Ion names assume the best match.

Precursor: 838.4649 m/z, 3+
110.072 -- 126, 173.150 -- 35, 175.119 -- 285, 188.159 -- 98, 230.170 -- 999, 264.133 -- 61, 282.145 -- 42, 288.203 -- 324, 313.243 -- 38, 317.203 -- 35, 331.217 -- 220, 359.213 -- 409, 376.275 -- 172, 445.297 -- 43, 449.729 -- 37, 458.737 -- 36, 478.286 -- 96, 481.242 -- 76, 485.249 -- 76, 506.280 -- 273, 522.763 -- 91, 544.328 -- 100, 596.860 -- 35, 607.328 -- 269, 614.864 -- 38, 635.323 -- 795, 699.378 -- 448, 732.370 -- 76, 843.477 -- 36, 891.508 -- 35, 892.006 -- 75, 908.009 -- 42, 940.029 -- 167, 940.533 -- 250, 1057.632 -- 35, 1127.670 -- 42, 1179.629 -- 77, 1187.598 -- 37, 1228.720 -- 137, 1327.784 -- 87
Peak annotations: y1 = 175.119; intact tag = 230.170; int PPS-H2O = 264.133; int PPS = 282.145; y2 = 288.203; a1 = 331.217; b1 = 359.213; a2 = 478.286; int PPSAGA = 481.242; b2 = 506.280; a3 = 607.328; y9^2 = 614.864; b3 = 635.323; y6 = 699.378; b4 = 732.370; y16^2 = 891.508; y16^2 isotope = 892.006; b14^2 = 908.009; y17^2 = 940.029; y17^2 isotope = 940.533; y8 = 1127.670; y9 = 1228.720; y10 = 1327.784
First choice: (tmt)-EFEPPSAGAAVTAK(tmt)PGQEIR [0.99]
Modified residues: a TMT 6/10/11-plex tag on the N-terminus and a TMT 6/10/11-plex tag on K14; Elemental formula: C106[13C]8H183N27[15N]2O34; Precursor error: +1.5 ppm; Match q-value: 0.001; From protein: Endoplasmic reticulum junction formation protein lunapark (Lnpk, Q7TQ95); Position in protein: 148-167; Taxon: Mus musculus; Order taken from the database: P5-A10, A13-K14, P15-E18

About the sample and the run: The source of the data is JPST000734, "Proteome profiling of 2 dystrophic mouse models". The sample was taken from Mus musculus. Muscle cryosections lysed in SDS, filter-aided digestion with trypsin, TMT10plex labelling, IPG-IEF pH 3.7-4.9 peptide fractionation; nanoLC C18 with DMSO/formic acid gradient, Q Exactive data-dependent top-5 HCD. Recorded for this sample: strain: C57BL/6 background; material: tibialis anterior muscle; health: mixed: healthy and Duchenne muscular dystrophy models; multiplexed genotypes: wild type, mdx, mdx52 (3 mice each); fraction: IEF fraction 64. The enzyme used for digestion was trypsin. Fragment spectra were generated by HCD and measured on Q Exactive.